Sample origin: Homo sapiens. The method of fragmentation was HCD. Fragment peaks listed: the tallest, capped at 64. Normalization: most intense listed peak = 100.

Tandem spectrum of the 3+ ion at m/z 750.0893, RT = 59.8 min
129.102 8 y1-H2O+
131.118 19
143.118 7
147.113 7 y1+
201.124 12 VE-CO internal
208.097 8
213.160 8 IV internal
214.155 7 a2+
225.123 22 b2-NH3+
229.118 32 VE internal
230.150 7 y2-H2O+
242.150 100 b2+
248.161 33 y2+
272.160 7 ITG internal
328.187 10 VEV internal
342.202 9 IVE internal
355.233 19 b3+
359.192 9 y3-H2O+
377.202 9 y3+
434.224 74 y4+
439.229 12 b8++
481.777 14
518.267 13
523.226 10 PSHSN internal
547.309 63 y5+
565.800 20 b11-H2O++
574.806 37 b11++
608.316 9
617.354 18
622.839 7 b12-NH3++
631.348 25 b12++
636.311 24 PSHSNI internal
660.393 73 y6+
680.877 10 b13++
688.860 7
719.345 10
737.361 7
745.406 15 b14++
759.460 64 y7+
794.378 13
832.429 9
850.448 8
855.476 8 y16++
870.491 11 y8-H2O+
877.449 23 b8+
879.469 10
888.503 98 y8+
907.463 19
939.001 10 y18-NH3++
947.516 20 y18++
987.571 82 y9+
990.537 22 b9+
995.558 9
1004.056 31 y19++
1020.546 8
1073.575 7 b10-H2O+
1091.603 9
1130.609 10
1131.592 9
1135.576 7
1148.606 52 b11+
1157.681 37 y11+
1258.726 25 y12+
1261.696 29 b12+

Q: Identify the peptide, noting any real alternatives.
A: IQLPSHSNITGIVEVILGETK - near certain